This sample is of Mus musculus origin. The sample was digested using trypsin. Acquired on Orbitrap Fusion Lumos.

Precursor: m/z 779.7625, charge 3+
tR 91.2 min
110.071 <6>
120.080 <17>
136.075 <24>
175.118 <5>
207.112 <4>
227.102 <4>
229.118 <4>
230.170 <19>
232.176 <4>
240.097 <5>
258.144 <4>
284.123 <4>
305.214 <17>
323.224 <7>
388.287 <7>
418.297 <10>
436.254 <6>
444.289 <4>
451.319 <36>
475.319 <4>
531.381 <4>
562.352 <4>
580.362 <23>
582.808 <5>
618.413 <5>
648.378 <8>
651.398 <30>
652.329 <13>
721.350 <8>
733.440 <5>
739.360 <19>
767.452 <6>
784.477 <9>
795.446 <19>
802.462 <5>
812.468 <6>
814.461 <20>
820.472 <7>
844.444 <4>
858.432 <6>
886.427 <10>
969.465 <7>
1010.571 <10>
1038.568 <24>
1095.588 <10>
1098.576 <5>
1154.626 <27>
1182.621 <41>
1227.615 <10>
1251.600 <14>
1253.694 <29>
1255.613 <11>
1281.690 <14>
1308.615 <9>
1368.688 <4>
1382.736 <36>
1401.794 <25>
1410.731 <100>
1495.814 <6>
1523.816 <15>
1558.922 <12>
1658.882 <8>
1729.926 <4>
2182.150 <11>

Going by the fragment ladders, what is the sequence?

The 3+ precursor ion, m/z 779.7625, has neutral mass 2336.266 Da.

Reading the y ions from the C-terminus, with water plus a proton (19.018) as the start:
y1 451.319: +432.301 = K(+304.21)
y2 580.362: +129.043 = E
y3 651.398: +71.036 = A
y4 814.461: +163.063 = Y
Between the last y ion and the whole peptide (MH+): 1522.81 = an unresolved gap

We read the b series from the N-terminus, starting from a proton (1.007):
b ion 812.468: +811.461 = an unresolved gap
b ion 1038.568: +226.100 = possibly E + P (order not shown)
b ion 1095.588: +57.020 = G
b ion 1182.621: +87.033 = S
b ion 1281.690: +99.069 = V
b ion 1410.731: +129.041 = E
b ion 1523.816: +113.085 = L/I

From these steps alone: <gap 811.461><gap 226.100>GSVELYAEK[TMTpro]. Leu and Ile weigh the same, so both are written L.

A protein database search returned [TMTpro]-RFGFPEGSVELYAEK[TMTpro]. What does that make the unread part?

811.461 Da is [TMTpro]-RFGF, whose residues add up to 811.467.
226.100 Da is PE, whose residues add up to 226.095.
Whole peptide: calculated 2336.266 Da, measured 2336.266.

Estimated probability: 0.99
Annotation: {"451.319": "y1+", "580.362": "y2+", "651.398": "y3+", "814.461": "y4+", "812.468": "b4+", "1038.568": "b6+", "1095.588": "b7+", "1182.621": "b8+", "1281.690": "b9+", "1410.731": "b10+", "1523.816": "b11+", "562.352": "y2-H2O+", "648.378": "b3-NH3+", "795.446": "b4-NH3+", "582.808": "b8-H2O++", "784.477": "a4+", "1010.571": "a6+", "1154.626": "a8+", "1253.694": "a9+", "1382.736": "a10+", "1495.814": "a11+", "227.102": "int. PE", "229.118": "int. VE", "284.123": "int. PEG", "120.080": "Imm-F", "136.075": "Imm-Y", "305.214": "cleaved tag"}